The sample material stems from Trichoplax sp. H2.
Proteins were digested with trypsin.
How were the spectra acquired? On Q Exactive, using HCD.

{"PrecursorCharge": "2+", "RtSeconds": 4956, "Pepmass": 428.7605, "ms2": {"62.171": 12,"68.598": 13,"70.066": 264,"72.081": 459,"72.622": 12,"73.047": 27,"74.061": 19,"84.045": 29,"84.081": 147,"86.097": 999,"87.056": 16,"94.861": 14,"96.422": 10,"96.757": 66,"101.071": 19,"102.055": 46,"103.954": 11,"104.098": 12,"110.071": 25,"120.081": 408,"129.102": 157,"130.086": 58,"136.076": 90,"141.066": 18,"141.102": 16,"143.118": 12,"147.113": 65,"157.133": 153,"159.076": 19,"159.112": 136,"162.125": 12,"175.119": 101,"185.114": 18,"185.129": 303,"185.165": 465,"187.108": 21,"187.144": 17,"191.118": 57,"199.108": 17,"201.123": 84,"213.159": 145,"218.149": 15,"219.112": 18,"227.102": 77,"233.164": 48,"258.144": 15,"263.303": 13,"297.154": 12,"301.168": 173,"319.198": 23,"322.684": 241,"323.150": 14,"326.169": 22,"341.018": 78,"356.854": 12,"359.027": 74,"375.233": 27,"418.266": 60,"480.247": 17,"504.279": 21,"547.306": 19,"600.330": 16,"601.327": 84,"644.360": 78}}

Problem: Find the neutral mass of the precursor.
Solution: Taking the proton mass 1.00728 off the m/z and then multiplying by 2 gives 855.506 Da.

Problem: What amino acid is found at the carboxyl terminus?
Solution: Lysine (K).

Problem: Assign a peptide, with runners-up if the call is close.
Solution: {"VLPEVTAK": "99%"}

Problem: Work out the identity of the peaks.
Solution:
86.097,Imm-L/I
185.165,a2
72.081,Imm-V
70.066,Imm-P
322.684,y6²⁺
129.102,y1-H2O
84.081,Imm-K-NH3
213.159,b2
201.123,y2-NH3
644.360,y6
227.102,int PE
147.113,y1
418.266,y4
130.086,y1-NH3
102.055,Imm-E
84.045,Imm-E-H2O
319.198,y3
326.169,int PEV
74.061,Imm-T
547.306,y5
199.108,int PE-CO
218.149,y2

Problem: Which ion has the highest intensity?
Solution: Peak m/z 86.097 -> Imm-L/I: the immonium ion of leucine or isoleucine.